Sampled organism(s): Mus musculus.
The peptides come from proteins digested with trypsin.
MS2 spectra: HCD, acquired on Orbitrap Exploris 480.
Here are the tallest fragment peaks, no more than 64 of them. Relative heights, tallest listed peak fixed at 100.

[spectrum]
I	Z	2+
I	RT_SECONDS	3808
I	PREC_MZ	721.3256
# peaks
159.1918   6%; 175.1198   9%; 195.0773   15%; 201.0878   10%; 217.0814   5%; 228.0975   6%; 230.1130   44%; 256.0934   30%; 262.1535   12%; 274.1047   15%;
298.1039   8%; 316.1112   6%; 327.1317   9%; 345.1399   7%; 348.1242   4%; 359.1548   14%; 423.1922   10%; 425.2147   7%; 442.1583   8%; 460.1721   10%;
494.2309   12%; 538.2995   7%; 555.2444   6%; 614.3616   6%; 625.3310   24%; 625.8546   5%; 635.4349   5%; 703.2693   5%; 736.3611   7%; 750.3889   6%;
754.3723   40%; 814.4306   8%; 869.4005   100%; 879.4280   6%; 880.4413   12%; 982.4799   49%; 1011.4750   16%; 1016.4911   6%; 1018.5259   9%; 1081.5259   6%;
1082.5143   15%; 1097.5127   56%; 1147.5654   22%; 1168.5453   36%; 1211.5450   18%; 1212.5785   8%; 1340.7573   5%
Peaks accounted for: y1 +R 175.12 | y2 +S 262.15 | y3 +Y 425.21 | y4 +L 538.30 | y5 +S 625.33 | y6 +E 754.37 | y7 +D 869.40 | y8 +I 982.48 | y9 +D 1097.51 | y10 +A 1168.55 | b3 +GSE 274.10 | b4 +A 345.14 | b5 +D 460.17 | y6-18 736.36 | b3-18 256.09 | b4-18 327.13 | b5-18 442.16 | b6-18 555.24 | EA internal 201.09 | SE internal 217.08
Sequence: GSEADIDESLYSR - almost certain, 99%
Monoisotopic mass: 1440.6369 Da
Precursor error: -0.2 ppm
Cleavages seen: 10 of 12
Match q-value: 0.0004
Protein's organism: Mus musculus
Measured neutral mass: 1440.637 Da
Cleavage: one end was not made by the enzyme
Order taken from the database: G1-E3